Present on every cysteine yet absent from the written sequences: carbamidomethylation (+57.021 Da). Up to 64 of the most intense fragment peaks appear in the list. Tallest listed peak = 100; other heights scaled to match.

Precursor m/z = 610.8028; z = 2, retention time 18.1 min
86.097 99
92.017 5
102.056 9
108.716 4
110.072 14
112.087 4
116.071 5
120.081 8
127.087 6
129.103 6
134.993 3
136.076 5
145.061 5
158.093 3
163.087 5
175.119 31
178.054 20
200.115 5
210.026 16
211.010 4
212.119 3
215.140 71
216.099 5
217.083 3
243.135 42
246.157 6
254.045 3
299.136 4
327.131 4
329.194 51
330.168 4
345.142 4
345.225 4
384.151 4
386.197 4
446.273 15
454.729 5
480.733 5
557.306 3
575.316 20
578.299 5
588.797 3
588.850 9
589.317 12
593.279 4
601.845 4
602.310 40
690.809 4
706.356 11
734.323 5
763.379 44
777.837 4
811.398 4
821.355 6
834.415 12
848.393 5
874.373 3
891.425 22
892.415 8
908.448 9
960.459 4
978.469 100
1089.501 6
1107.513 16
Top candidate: IESGAGMETVAR
How sure: 99%
Theoretical neutral mass: 1219.5867 Da
Precursor error: +3.6 ppm
Intensity explained: 62%
Bonds covered: 11 of 11
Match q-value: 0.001
Protein: Antitoxin Xre/MbcA/ParS-like toxin-binding domain-containing protein (NITINOP_0539, A0A0S4KT65)
Taxon: Candidatus Nitrospira
Observed mass: 1219.591 Da
Order not shown by the fragments: none
Peaks accounted for: 978.469 -> y10, 86.097 -> imm. L/I, 215.140 -> a2, 763.379 -> y7, 243.135 -> b2, 175.119 -> y1, 575.316 -> y5, 1107.513 -> y11, 446.273 -> y4, 834.415 -> y8, 706.356 -> y6, 102.056 -> imm. E, 246.157 -> y2, 1089.501 -> y11-18, 145.061 -> int(SG), 480.733 -> y10-18(2+), 216.099 -> int(SGA), 112.087 -> imm. R-17, 345.225 -> y3, 960.459 -> y10-18, 345.142 -> int(ESGA), 330.168 -> b3, 158.093 -> y1-17, 217.083 -> int(ES), 557.306 -> y5-18

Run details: Sample: Candidatus Nitrospira inopinata. Digestion protease: trypsin. Tandem mass spectra were obtained on Q Exactive HF by means of HCD fragmentation.